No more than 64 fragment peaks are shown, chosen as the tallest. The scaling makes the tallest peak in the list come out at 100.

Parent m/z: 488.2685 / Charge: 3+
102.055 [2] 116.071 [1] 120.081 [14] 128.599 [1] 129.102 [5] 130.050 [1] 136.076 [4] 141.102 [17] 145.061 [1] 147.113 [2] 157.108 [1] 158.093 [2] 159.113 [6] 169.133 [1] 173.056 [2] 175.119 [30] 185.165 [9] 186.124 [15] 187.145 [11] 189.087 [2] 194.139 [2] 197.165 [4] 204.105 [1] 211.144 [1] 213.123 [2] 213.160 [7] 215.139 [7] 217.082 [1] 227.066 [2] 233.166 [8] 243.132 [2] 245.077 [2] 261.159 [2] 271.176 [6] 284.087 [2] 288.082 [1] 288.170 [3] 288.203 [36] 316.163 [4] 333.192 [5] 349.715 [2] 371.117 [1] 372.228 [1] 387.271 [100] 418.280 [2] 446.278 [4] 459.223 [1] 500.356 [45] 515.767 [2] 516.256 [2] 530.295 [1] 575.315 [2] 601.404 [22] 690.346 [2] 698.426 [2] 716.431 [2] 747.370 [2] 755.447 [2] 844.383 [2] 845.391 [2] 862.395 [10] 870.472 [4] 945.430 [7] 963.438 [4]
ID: [+57.0215]-KFLEDGDTLVIR (80%); K[+57.0215]FLEDGDTLVIR (5%)
Positional isomers that this scan does not fully resolve.
Measured neutral mass: 1461.784 Da
Peak assignments for the leading candidate: 102.055 E immonium, 120.081 F immonium, 145.061 int DG-CO, 157.108 y1-H2O, 158.093 y1-NH3, 173.056 int DG, 175.119 y1, 185.165 int LV-CO, 186.124 b1, 187.145 int TL-CO, 189.087 int DT-CO, 194.139 y3++, 213.160 int LV, 215.139 int TL, 217.082 int DT, 227.066 int ED-H2O, 233.166 int FL-CO, 243.132 int LE, 245.077 int ED, 261.159 int FL, 271.176 y2-NH3, 288.082 int DGD, 288.203 y2, 316.163 b2-NH3, 333.192 b2, 349.715 y6-H2O++, 387.271 y3, 418.280 a3, 446.278 b3, 500.356 y4, 575.315 b4, 601.404 y5, 690.346 b5, 698.426 y6-H2O, 716.431 y6, 747.370 b6, 755.447 y7-H2O, 844.383 b7-H2O, 862.395 b7, 870.472 y8-H2O, 945.430 b8-H2O, 963.438 b8

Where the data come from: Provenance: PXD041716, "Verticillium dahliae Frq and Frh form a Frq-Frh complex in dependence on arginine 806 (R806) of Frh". The sample is from Verticillium dahliae JR2. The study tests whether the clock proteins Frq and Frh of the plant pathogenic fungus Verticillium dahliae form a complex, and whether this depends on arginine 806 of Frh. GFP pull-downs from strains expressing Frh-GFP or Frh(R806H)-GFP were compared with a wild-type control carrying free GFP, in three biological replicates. The sample: strain: JR2; material: mycelium; medium: simulated xylem medium; time: 2 days; extract: GFP pull-down eluate. The digestion used trypsin. The instrument used was Q Exactive HF. Where isotope peaks gave a fragment's charge, it was converted to its singly charged m/z.